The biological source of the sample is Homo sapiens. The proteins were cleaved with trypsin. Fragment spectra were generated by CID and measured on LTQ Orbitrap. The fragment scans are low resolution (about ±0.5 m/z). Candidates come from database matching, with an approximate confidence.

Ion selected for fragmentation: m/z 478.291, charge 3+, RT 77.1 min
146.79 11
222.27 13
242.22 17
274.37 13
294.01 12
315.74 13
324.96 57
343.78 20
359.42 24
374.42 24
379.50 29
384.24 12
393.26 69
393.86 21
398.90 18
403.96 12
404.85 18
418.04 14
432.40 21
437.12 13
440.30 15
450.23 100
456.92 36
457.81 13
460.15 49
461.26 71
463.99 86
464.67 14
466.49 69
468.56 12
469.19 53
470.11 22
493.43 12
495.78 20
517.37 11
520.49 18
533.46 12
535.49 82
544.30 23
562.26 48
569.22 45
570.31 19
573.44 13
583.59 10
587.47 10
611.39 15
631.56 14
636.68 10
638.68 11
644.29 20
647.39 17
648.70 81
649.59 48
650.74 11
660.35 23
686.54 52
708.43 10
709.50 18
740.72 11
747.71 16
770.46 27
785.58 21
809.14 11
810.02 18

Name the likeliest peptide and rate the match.
KPITFVVLASVMK (99%)

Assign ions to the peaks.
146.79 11 n/a
222.27 13 n/a
242.22 17 n/a
274.37 13 n/a
294.01 12 n/a
315.74 13 n/a
324.96 57 y6^2
343.78 20 b6^2
359.42 24 n/a
374.42 24 y7^2
379.50 29 n/a
384.24 12 n/a
393.26 69 b7^2
393.86 21 n/a
398.90 18 n/a
403.96 12 n/a
404.85 18 n/a
418.04 14 n/a
432.40 21 n/a
437.12 13 n/a
440.30 15 b4
450.23 100 b8^2
456.92 36 n/a
457.81 13 n/a
460.15 49 n/a
461.26 71 n/a
463.99 86 n/a
464.67 14 n/a
466.49 69 n/a
468.56 12 n/a
469.19 53 n/a
470.11 22 n/a
493.43 12 n/a
495.78 20 n/a
517.37 11 y5-H2O
520.49 18 n/a
533.46 12 n/a
535.49 82 y5
544.30 23 n/a
562.26 48 n/a
569.22 45 n/a
570.31 19 n/a
573.44 13 n/a
583.59 10 n/a
587.47 10 b5
611.39 15 n/a
631.56 14 n/a
636.68 10 n/a
638.68 11 n/a
644.29 20 n/a
647.39 17 n/a
648.70 81 y6
649.59 48 n/a
650.74 11 n/a
660.35 23 n/a
686.54 52 b6
708.43 10 n/a
709.50 18 n/a
740.72 11 n/a
747.71 16 y7
770.46 27 n/a
785.58 21 b7
809.14 11 n/a
810.02 18 n/a

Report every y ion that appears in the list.
y5, y6 and y7.

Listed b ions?
b4, b5, b6, b7 and b8.